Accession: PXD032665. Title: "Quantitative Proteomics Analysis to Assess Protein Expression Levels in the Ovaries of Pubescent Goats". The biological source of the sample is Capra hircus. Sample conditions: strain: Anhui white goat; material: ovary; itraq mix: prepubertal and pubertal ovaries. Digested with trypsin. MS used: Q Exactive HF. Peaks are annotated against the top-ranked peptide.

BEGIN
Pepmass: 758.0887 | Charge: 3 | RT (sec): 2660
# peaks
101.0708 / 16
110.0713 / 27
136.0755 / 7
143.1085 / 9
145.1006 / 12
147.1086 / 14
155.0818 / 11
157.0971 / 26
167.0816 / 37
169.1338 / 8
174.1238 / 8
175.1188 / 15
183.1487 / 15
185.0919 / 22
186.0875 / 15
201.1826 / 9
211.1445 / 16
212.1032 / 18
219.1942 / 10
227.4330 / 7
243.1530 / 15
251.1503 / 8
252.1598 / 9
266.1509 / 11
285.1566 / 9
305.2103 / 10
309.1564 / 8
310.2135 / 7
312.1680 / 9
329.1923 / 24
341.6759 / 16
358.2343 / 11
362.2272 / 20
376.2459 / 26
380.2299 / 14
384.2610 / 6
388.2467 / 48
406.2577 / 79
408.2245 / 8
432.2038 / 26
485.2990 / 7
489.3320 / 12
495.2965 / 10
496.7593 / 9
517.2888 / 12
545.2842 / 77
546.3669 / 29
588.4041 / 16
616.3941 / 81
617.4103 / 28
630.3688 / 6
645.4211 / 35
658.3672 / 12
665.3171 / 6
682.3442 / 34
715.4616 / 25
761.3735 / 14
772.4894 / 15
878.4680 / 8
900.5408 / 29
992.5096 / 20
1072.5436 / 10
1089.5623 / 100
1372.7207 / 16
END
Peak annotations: 175.1188 = y1 +R; 329.1923 = y3 +PG; 432.2038 = y4 +C; 545.2842 = y5 +L; 682.3442 = y6 +H; 341.6759 = y6(2+); 878.4680 = y8 +PV; 992.5096 = y10 +GG; 496.7593 = y10(2+); 1089.5623 = y11 +P; 1372.7207 = y14 +PSV; 406.2577 = b1 +[+304.2054]-T; 616.3941 = b3 +PI; 715.4616 = b4 +V; 772.4894 = b5 +G; 900.5408 = b6 +Q; 312.1680 = y3-NH3; 665.3171 = y6-NH3; 1072.5436 = y11-NH3; 485.2990 = b2-H2O; 588.4041 = a3; 155.0818 = int. PG; 157.0971 = int. VG; 167.0816 = int. PS-H2O; 183.1487 = int. PI-CO; 185.0919 = int. PS; 186.0875 = int. GQ; 211.1445 = int. PI; 212.1032 = int. PGG; 251.1503 = int. HL; 285.1566 = int. VGQ; 309.1564 = int. PGGP; 310.2135 = int. PIV; 408.2245 = int. PGGPV; 101.0708 = immonium Q; 110.0713 = immonium H; 305.2103 = intact tag
Interpretation: [+304.2054]-TPIVGQPSVPGGPVHLCPGR
Confidence: 0.99
Monoisotopic mass: 2271.2465 Da | Precursor mass error: -1.0 ppm | Share of listed intensity explained: 68% | Bonds covered: 13 of 19